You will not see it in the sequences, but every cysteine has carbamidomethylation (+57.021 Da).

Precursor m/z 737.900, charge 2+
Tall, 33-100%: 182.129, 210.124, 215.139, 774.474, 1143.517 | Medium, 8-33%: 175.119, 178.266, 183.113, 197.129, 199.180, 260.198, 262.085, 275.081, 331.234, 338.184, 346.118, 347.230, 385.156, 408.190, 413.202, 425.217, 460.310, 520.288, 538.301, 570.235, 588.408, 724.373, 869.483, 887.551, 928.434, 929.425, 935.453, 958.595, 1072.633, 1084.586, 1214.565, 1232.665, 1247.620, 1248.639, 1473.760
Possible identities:
* ELCNALADKISLK (high, 99%)
PTMs: only the fixed ones; Chemical formula: C63H111N17O21S; Theoretical neutral mass: 1473.7861 Da; Bonds covered: 9 of 12; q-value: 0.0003; Precursor neutral mass: 1473.785 Da; Residues whose order the peaks leave open: E1-L2, A7-D8, L12-K13
Interpreted peaks: [(260.198, "y2"), (347.230, "y3"), (460.310, "y4"), (588.408, "y5"), (774.474, "y7"), (887.551, "y8"), (958.595, "y9"), (1072.633, "y10"), (1232.665, "y11"), (385.156, "b3-H2O"), (570.235, "b5-H2O"), (215.139, "a2"), (346.118, "CNA internal")]

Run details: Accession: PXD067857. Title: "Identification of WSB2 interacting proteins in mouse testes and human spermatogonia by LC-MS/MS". The study covers Homo sapiens and Mus musculus. The protease here was trypsin. The mass spectrometer used for acquisition was Orbitrap Fusion Lumos. These are deconvoluted peaks, so an ion of higher charge, the precursor included, can appear at its 1+ m/z.